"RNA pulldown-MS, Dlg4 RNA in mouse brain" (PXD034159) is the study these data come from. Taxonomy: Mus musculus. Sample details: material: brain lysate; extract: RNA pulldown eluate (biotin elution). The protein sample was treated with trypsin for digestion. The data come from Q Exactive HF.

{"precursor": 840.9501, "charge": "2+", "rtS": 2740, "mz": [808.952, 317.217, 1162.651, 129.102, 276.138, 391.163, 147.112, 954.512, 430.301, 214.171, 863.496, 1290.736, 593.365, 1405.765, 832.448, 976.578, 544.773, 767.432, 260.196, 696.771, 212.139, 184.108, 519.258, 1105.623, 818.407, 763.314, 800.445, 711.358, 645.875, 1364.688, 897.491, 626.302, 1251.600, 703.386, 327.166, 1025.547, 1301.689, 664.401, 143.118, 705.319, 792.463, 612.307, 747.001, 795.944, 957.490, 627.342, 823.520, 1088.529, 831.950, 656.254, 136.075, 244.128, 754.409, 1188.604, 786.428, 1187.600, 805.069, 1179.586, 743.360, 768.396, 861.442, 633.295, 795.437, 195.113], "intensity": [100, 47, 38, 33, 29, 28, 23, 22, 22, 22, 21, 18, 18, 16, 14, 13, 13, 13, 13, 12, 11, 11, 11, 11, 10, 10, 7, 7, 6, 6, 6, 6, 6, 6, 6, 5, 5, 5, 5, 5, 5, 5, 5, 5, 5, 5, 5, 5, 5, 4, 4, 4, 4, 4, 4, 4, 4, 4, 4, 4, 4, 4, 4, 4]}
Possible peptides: {"M[+15.9949]KDKGEIAQAYIGLK": 0.99}
Modifications: oxidation on M1
Elemental formula: C74H125N19O23S
Mass error: -3.6 ppm
Explained intensity: 76%
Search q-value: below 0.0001
Precursor neutral mass: 1679.886 Da
Order taken from the database: none
Explained peaks:
parent-CH4SO^2+ 808.95
y3 317.22
y11 1162.65
y1-H2O 129.10
b2 276.14
b3 391.16
y1 147.11
y4 430.30
y8 863.50
y12 1290.74
y5 593.37
y13 1405.77
y9 976.58
b10^2+ 544.77
y14^2+ 767.43
y2 260.20
b2-CH4SO 212.14
b4 519.26
y10 1105.62
b7 818.41
b13^2+ 711.36
y12^2+ 645.88
b12 1364.69
b11^2+ 626.30
b11 1251.60
y13^2+ 703.39
b3-CH4SO 327.17
y6 664.40
b6 705.32
y7 792.46
b10 1088.53
parent-H2O^2+ 831.95
immonium Y 136.08
int. KD 244.13
b7-CH4SO 754.41
b11-CH4SO 13C 1188.60
b11-CH4SO 1187.60